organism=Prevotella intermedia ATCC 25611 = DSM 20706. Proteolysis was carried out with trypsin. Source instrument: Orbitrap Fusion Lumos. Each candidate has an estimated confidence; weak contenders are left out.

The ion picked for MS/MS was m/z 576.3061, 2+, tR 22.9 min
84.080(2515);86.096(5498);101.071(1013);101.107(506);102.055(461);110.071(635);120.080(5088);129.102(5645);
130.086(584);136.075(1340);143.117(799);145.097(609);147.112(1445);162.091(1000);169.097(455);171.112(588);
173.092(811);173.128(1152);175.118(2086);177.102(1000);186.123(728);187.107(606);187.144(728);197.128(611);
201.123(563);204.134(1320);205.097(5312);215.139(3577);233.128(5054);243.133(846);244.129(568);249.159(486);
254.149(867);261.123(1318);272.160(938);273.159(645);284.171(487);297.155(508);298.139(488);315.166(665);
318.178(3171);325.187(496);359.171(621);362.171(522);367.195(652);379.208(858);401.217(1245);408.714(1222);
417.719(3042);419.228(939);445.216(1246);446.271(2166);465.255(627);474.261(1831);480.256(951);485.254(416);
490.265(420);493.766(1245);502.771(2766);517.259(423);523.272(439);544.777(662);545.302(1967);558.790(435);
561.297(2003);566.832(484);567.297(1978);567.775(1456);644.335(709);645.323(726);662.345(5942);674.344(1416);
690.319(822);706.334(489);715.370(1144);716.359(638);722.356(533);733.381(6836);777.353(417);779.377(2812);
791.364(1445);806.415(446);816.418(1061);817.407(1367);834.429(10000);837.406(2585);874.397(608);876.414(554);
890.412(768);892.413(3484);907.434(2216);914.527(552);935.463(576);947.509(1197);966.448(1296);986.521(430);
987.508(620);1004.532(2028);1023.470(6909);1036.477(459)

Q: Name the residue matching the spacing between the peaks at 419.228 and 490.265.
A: The separation is 71.037, consistent with alanine (A) at residue mass 71.037.

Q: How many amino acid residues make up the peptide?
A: It has 11 residues.

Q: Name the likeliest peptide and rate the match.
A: FGLTATDKNGK (high)

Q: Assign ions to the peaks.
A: imm. K-NH3 = 84.080, imm. L/I = 86.096, imm. K = 101.107, imm. F = 120.080, y1-H2O = 129.102, y1-NH3 = 130.086, internal GL-CO = 143.117, internal TA-CO = 145.097, y1 = 147.112, internal GL = 171.112, internal TA = 173.092, a2 = 177.102, y2-H2O = 186.123, y2-NH3 = 187.107, internal LT-CO = 187.144, internal LT-H2O = 197.128, y2 = 204.134, b2 = 205.097, internal LT = 215.139, internal DK = 244.129, internal GLT-H2O = 254.149, internal GLT = 272.160, b3 = 318.178, y7²⁺ = 367.195, b4-H2O = 401.217, b8-H2O²⁺ = 408.714, b8²⁺ = 417.719, b4 = 419.228, y4 = 446.271, y9-H2O²⁺ = 465.255, y9²⁺ = 474.261, b5 = 490.265, y10-H2O²⁺ = 493.766, y10²⁺ = 502.771, y5 = 561.297, precursor-H2O²⁺ = 567.297, y6-H2O = 644.335, y6-NH3 = 645.323, y6 = 662.345, b7 = 706.334, y7-H2O = 715.370, y7-NH3 = 716.359, y7 = 733.381, b8-H2O = 816.418, b8-NH3 = 817.407, b8 = 834.429, y9 = 947.509, y10-H2O = 986.521, y10 = 1004.532
Likely also present: LEQGNQTGFR [z=2] - y1 = 175.118, b2 = 243.133, y3 = 379.208, y4 = 480.256, y6 = 722.356, y7 = 779.377, y8 = 907.434, y9 = 1036.477